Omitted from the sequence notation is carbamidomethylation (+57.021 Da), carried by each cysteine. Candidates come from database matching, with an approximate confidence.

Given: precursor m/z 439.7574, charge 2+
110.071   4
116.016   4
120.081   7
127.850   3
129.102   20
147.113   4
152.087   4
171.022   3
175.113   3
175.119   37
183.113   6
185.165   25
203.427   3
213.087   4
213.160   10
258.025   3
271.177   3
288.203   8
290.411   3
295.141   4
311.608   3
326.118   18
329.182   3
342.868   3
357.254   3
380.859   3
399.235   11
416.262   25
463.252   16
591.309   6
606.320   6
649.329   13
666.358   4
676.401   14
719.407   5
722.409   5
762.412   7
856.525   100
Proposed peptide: VLLDQLR plus a sodium ion in place of a proton (+21.982 Da), site not determined [90%]
Protein: Adipocyte plasma membrane-associated protein (APMAP, Q9HDC9)
Location: 251-257
Organism: Homo sapiens
Assigned peaks:
| m/z | ion |
|---|---|
| 175.119 | y1+ |
| 185.165 | a2+ |
| 213.160 | b2+ |
| 271.177 | y2-NH3+ |
| 288.203 | y2+ |
| 399.235 | y3-NH3+ |
| 416.262 | y3+ |
| 463.252 | b4+ |
| 591.309 | b5+ |
| 649.329 | y5-NH3+ |
| 666.358 | y5+ |
| 762.412 | y6-NH3+ |

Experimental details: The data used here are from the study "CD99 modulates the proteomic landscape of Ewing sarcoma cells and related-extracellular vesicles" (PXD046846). organism=Homo sapiens. Conditions of this sample: strain: TC-71; material: extracellular vesicles from cell culture medium; health: Ewing sarcoma; medium: IMDM with 10% vesicle-depleted fetal bovine serum; time: 24 h conditioning; extract: RIPA lysate, tryptic digest. The digestion used trypsin. The instrument was Q Exactive.